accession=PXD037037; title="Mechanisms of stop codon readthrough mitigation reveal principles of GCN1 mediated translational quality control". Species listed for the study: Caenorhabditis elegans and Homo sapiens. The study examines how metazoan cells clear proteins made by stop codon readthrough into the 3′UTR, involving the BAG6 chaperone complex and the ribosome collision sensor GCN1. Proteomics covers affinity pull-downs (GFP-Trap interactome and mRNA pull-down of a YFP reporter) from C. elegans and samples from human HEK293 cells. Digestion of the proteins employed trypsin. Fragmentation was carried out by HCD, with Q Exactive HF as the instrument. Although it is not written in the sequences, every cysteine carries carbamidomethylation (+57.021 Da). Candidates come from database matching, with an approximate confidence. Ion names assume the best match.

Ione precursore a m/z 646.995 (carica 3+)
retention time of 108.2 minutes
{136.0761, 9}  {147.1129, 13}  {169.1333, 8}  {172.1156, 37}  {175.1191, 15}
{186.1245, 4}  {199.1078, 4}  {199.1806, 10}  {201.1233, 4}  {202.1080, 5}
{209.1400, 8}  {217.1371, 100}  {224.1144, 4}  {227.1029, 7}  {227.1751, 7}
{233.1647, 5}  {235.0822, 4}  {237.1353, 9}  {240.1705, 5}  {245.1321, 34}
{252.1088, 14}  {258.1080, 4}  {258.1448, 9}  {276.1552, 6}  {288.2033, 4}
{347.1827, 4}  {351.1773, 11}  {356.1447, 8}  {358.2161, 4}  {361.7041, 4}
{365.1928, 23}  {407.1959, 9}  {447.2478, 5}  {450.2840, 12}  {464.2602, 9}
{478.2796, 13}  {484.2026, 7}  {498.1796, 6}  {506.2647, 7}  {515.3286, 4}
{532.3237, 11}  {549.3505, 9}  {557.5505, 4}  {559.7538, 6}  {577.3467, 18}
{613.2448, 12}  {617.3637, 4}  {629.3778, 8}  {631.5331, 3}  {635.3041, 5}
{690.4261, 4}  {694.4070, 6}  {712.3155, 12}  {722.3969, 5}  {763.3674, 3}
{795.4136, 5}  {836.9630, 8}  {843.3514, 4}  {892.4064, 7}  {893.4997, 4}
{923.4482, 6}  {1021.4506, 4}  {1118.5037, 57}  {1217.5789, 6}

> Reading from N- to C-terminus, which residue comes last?
Lysine, written K.

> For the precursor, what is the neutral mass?
1937.963 Da, which is the difference m/z − 1.00728 multiplied by 3.

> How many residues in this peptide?
16 residues.

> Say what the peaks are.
{"y1+": 147.1129, "y2+": 276.1552, "y3+": 407.1959, "y4+": 506.2647, "y5+": 635.3041, "y6+": 763.3674, "y7+": 892.4064, "y8+": 1021.4506, "y9+": 1118.5037, "y9++": 559.7538, "y10+": 1217.5789, "b2+": 245.1321, "b3+": 358.2161, "b6+": 722.3969, "b6++": 361.7041, "y2-H2O+": 258.1448, "a2+": 217.1371, "a6+": 694.4070, "internal PE-CO": 199.1078, "internal LI-CO": 199.1806, "internal HV-CO": 209.1400, "internal NH-CO": 224.1144, "internal PE": 227.1029, "internal LI": 227.1751, "internal HV": 237.1353, "internal NH": 252.1088, "internal EQ": 258.1080, "internal NHV": 351.1773, "internal PEE": 356.1447, "internal LNH": 365.1928, "internal LNHV": 464.2602, "internal ILNH": 478.2796, "internal PEEQ": 484.2026, "internal PEEQE": 613.2448, "internal PEEQEV": 712.3155}

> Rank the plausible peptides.
MLILNHVPEEQEVMEK
Chance of being right: 0.99

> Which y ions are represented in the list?
y1, y2, y3, y4, y5, y6, y7, y8, y9 and y10.

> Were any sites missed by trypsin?
There are none.